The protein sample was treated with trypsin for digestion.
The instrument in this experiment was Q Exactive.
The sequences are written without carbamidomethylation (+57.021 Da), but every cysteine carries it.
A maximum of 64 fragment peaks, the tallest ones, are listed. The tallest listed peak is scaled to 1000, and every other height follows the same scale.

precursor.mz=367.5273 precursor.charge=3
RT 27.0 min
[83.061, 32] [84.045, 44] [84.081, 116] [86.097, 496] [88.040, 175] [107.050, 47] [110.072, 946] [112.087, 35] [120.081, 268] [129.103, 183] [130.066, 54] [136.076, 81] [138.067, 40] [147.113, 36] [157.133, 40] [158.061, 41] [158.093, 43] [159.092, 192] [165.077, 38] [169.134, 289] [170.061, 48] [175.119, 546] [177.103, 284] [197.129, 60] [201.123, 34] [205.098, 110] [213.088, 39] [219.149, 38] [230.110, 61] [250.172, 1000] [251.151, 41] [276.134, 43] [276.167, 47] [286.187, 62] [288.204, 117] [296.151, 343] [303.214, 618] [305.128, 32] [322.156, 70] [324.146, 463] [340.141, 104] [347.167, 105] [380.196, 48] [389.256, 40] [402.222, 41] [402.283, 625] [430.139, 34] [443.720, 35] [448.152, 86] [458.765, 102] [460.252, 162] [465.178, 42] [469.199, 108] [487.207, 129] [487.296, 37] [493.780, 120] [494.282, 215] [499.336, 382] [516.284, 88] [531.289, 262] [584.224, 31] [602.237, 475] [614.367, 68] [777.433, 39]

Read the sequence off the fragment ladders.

Precursor neutral mass is 1099.560 Da (m/z 367.5273, charge state 3+).

Here is the y series, read from the C-terminus and starting from water plus a proton (19.018):
y1 175.119: +156.101 = R
y2 303.214: +128.095 = K
y3 402.283: +99.069 = V
y4 499.336: +97.053 = P
y5 614.367: +115.031 = D
y6 777.433: +163.066 = Y
Spacing between the final y ion and MH+: 323.13 = a mass that would fit H + W

b series, reading in from the N-terminus, initial value a proton (1.007):
b2 324.146: +323.139 = a mass that would fit H + W
b3 487.207: +163.061 = Y
b4 602.237: +115.030 = D

What the steps support is [323.139 Da]YDPVKR; they leave the rest open.

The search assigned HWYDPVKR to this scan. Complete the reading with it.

- HW: calculated 323.138, observed 323.139
Calculated mass 1099.556 Da; observed 1099.560 Da.

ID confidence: almost certain, 99%
Ion assignments:
m/z 175.119: y1
m/z 303.214: y2
m/z 402.283: y3
m/z 499.336: y4
m/z 250.172: y4++
m/z 614.367: y5
m/z 777.433: y6
m/z 324.146: b2
m/z 487.207: b3
m/z 602.237: b4
m/z 158.093: y1-NH3
m/z 286.187: y2-NH3
m/z 469.199: b3-H2O
m/z 584.224: b4-H2O
m/z 296.151: a2
m/z 169.134: int(PV-CO)
m/z 197.129: int(PV)
m/z 213.088: int(DP)
m/z 465.178: int(WYD)
m/z 84.081: imm K-NH3
m/z 88.040: imm D
m/z 110.072: imm H
m/z 112.087: imm R-NH3
m/z 136.076: imm Y
m/z 159.092: imm W